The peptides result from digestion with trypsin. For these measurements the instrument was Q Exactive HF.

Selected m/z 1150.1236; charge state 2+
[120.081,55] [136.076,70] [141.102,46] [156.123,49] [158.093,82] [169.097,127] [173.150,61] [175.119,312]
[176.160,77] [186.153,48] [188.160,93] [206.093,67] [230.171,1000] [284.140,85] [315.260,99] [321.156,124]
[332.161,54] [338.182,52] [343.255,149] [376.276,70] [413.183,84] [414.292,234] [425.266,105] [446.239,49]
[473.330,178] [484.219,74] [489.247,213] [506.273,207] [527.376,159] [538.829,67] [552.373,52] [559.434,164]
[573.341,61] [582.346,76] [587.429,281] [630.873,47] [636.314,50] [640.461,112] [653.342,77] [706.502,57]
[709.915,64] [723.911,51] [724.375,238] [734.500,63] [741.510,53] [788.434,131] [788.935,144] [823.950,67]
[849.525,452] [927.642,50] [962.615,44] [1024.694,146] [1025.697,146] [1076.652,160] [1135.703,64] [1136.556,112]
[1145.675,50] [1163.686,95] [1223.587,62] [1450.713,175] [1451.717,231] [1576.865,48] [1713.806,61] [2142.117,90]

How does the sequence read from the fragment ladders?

Charge 2+ and m/z 1150.1236 put the neutral mass of the precursor at 2298.233 Da.

Reading the y ions from the C-terminus, with water plus a proton (19.018) as the start:
y1 175.119: +156.101 = R
y2 338.182: +163.063 = Y
y4 506.273: +168.091 = a gap, perhaps A + P
y5 653.342: +147.069 = F
y6 724.375: +71.033 = A
y(n) 1136.556: +412.181 = unidentified residues
y(n) 1223.587: +87.031 = S
y(n) 1450.713: +227.126 = a gap, perhaps A + R, or L/I + N, or Q + V
Last y -> MH+ (whole peptide): 848.53 = unidentified residues

Reading the b ions from the N-terminus, with a proton (1.007) as the start:
b1 587.429: +586.422 = K(+229.16) with the terminal +229.16
b2 734.500: +147.071 = F
b3 849.525: +115.025 = D
b4 962.615: +113.090 = L/I
b5 1076.652: +114.037 = N
b6 1163.686: +87.034 = S

The steps fix [TMT6plex]-K[TMT6plex]FDLNS[gap 412.181]AF[gap 168.091]YR, where a mass stands for residues that they leave open. Read L as L or I.

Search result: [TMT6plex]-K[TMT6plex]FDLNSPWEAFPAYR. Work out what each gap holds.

412.181 = PWE (calculated 412.175)
168.091 = PA (calculated 168.090)
The peptide's calculated mass is 2298.220 Da.

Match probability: 99%
Peak assignments: 175.119: y1, 338.182: y2, 506.273: y4, 653.342: y5, 724.375: y6, 1136.556: y9, 1223.587: y10, 1450.713: y12, 587.429: b1, 734.500: b2, 849.525: b3, 962.615: b4, 1076.652: b5, 1163.686: b6, 630.873: b7++, 723.911: b8++, 788.434: b9++, 823.950: b10++, 158.093: y1-NH3, 321.156: y2-NH3, 489.247: y4-NH3, 636.314: y5-NH3, 1145.675: b6-H2O, 559.434: a1, 706.502: a2, 141.102: internal PA-CO, 169.097: internal PA, 284.140: internal PW, 332.161: internal PAY, 413.183: internal PWE, 484.219: internal PWEA, 120.081: immonium F, 136.076: immonium Y, 230.171: whole tag, 788.935: b9++ 13C, 1451.717: y12 13C